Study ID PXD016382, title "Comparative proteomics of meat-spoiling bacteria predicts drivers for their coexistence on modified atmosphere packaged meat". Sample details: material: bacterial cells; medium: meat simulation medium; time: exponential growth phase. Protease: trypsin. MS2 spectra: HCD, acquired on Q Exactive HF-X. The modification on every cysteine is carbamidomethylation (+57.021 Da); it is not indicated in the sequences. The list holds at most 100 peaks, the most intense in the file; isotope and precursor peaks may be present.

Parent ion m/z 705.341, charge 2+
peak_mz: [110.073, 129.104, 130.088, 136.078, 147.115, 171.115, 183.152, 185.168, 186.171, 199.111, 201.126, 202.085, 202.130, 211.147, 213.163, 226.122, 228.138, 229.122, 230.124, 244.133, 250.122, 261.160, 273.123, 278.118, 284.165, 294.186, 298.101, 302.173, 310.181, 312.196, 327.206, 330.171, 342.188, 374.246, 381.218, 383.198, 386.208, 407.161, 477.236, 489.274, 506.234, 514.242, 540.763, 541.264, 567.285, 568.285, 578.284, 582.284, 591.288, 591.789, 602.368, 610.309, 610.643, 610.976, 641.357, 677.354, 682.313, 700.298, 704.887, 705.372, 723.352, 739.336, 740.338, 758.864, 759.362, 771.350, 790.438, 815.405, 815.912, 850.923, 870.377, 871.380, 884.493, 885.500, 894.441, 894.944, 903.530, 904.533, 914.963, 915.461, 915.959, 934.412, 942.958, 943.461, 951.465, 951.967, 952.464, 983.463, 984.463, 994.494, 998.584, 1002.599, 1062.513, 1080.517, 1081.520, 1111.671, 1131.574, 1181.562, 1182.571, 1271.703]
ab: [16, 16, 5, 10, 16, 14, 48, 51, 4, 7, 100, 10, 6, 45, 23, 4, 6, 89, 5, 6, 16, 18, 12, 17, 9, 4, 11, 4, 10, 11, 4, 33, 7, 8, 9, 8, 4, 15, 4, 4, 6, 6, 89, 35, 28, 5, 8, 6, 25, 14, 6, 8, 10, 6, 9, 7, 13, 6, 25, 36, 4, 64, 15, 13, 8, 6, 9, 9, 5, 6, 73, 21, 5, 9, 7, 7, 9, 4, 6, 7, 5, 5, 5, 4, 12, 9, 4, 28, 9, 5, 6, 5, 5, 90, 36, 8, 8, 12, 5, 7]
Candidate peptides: {"DITPLMGN[Deamidated]GEAYK": 0.99}
Chemical formula: C61H96N14O22S
Share of listed intensity explained: 64%
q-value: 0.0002
Order not shown by the fragments: D1-I2, G9-E10
Peak identities:
129.104,y1-H2O
130.088,y1-NH3
136.078,Imm-Y
147.115,y1
171.115,internal TP-CO
183.152,internal PL-CO
199.111,internal TP
201.126,a2
202.130,a2 M+1
211.147,internal PL
229.122,b2
230.124,b2 M+1
294.186,internal ITP-H2O
302.173,a3
310.181,y2
312.196,internal ITP
330.171,b3
342.188,internal PLM
381.218,y3
514.242,internal PLMGN[Deamidated]
540.763,y10++
541.264,y10++ M+1
567.285,y5
568.285,y5 M+1
582.284,y11-H2O++
591.288,y11++
591.789,y11++ M+1
682.313,y6
739.336,y7
740.338,y7 M+1
870.377,y8
871.380,y8 M+1
983.463,y9
984.463,y9 M+1
1062.513,y10-H2O
1080.517,y10
1081.520,y10 M+1
1181.562,y11
1182.571,y11 M+1